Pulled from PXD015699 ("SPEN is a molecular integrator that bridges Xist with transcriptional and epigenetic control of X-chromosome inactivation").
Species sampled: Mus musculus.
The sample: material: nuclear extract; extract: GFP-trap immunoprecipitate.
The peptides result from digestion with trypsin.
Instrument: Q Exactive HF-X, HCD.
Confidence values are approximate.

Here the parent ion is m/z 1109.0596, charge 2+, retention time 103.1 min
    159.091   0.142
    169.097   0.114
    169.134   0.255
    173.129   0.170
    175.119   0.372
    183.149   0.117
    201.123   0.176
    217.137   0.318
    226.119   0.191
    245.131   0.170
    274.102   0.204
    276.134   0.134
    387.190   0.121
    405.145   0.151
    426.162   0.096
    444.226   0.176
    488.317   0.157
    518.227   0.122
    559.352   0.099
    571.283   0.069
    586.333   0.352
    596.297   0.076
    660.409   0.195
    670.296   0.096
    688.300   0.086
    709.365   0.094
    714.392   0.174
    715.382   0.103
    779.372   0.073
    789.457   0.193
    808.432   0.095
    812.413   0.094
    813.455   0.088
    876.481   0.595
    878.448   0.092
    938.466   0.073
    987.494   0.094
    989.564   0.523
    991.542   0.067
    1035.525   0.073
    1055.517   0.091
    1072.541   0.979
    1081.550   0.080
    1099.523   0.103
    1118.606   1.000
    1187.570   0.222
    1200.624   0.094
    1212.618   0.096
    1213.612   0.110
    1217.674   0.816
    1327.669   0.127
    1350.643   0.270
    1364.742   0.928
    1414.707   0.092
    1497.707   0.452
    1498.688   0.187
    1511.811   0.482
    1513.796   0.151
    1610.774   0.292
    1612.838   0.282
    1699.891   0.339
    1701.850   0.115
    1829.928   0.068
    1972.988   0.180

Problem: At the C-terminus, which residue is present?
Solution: It is arginine (R).

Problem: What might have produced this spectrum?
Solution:
1. IMSGESTFFVELSETASILR (99%)

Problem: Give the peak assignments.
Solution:
  173.129 int. LS-CO
  175.119 y1
  201.123 int. LS
  217.137 a2
  245.131 b2
  274.102 int. SGE
  405.145 int. MSGE
  488.317 y4
  518.227 b5
  559.352 y5
  660.409 y6
  688.300 b7-H2O
  789.457 y7
  876.481 y8
  989.564 y9
  1099.523 b10
  1118.606 y10
  1217.674 y11
  1364.742 y12
  1511.811 y13
  1612.838 y14
  1699.891 y15
  1972.988 y18

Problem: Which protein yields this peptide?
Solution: DNA mismatch repair protein Msh6 (Msh6, P54276), residues 1181 to 1200.

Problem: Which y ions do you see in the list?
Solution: y1, y4, y5, y6, y7, y8, y9, y10, y11, y12, y13, y14, y15 and y18.

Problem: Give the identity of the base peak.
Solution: m/z 1118.606 = y10; the last 10 residues (ELSETASILR), charge 1+.